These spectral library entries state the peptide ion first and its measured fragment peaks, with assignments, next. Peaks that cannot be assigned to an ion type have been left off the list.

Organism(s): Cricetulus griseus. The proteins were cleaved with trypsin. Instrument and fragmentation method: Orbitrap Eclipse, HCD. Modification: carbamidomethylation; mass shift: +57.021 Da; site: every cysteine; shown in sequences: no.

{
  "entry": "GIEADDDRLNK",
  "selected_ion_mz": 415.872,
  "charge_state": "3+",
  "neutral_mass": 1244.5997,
  "mz_values": [130.086, 143.118, 147.112, 171.113, 323.185, 438.214, 473.733, 529.248, 538.252, 645.367, 760.388, 875.427],
  "intensity_values": [24, 100, 39, 12, 38, 13, 13, 34, 18, 31, 9, 13],
  "assignment": ["y1-NH3", "a2", "y1", "b2", "y5^2", "y7^2", "y8^2", "y9-H2O^2", "y9^2", "y5", "y6", "y7"]
}
Assignment confidence: confident, 99%

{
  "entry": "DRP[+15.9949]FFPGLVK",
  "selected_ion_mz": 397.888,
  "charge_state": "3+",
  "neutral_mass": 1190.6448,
  "mz_values": [129.102, 130.087, 147.112, 193.097, 246.180, 255.108, 257.173, 268.165, 272.135, 340.166, 367.235, 416.282, 504.254, 513.338, 532.251, 651.324, 660.408, 679.320, 807.477],
  "intensity_values": [49, 28, 50, 25, 23, 29, 41, 78, 23, 12, 26, 40, 17, 100, 64, 15, 16, 23, 30],
  "assignment": ["y1-H2O", "y1-NH3", "y1", "b3^2", "y2", "b2-NH3", "y5^2", "PGL internal", "b2", "b5^2", "PGLV internal", "y4", "a4", "y5", "b4", "a5", "y6", "b5", "y7"]
}
Assignment confidence: probable, 90%